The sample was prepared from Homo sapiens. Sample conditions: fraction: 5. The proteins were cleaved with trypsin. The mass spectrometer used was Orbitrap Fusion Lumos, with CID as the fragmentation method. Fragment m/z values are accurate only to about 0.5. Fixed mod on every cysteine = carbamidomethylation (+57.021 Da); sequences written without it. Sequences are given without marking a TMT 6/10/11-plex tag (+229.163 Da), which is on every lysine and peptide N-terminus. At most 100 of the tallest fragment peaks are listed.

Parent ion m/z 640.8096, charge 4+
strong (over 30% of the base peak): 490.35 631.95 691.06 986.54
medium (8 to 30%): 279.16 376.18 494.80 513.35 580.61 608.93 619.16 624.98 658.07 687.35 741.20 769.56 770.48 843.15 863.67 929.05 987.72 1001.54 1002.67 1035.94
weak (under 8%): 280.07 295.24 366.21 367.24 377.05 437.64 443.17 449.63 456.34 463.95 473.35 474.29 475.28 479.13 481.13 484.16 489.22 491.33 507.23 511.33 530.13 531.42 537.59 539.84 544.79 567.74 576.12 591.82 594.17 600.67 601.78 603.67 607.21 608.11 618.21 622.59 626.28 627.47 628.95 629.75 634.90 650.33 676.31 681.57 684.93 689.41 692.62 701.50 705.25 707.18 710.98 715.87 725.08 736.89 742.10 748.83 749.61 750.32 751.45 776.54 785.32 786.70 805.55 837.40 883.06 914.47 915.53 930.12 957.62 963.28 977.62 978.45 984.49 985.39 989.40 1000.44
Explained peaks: y1 376.18, y1 iso1 377.05, y2 490.35, y2 iso1 491.33, y4-NH3 687.35, y13++ or b12++ 843.15, b14++ 929.05, b15++ 986.54, b6 989.40, b16++ or y16-H2O++ 1035.94
Matches: {"NQDECIVALHDCN(deam)GDVNK": "probable"}
Formula: C99[13C]8H172N28[15N]2O38S2
Error: -0.2 ppm
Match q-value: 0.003
Precursor neutral mass: 2559.209 Da